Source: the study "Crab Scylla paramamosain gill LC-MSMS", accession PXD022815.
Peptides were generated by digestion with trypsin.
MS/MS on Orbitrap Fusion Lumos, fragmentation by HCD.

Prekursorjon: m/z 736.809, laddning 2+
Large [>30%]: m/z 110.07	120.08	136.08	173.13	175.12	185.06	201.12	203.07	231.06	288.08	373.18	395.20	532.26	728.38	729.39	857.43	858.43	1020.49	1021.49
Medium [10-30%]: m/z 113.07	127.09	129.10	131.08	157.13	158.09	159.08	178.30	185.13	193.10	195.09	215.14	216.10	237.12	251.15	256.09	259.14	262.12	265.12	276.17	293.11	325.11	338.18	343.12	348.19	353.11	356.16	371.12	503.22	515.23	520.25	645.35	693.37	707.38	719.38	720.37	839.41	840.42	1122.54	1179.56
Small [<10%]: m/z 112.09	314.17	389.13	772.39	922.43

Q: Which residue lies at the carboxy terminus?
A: The residue is arginine (R).

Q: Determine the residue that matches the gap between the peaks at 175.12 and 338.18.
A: The separation is 163.06, consistent with tyrosine (Y) at residue mass 163.06.

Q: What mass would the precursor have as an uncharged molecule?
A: The m/z less the proton mass (1.00728), all multiplied by 2, is 1471.603 Da.

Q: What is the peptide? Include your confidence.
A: {"DDGTYEM[Oxidation]IHGYR": 0.99}

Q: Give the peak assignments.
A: 175.12: y1+, 136.08: imm. Y, 231.06: b2+, 395.20: y3+, 532.26: y4+, 110.07: imm. H, 728.38: y6-CH4SO+, 857.43: y7-CH4SO+, 288.08: b3+, 203.07: a2+, 1020.49: y8-CH4SO+, 645.35: y5+, 158.09: y1-NH3+, 371.12: b4-H2O+, 515.23: y4-NH3+, 338.18: y2+, 389.13: b4+, 112.09: imm. R-NH3

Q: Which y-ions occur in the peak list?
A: y1, y2, y3, y4 and y5.

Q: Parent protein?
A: glutamate dehydrogenase [NAD(P)(+)] (GDH, A0A0B5CZE6), residues 119 to 130; it is shared, with other genes numbering 1.

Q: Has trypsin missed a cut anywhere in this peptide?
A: None were missed.

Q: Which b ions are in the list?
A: b2, b3 and b4.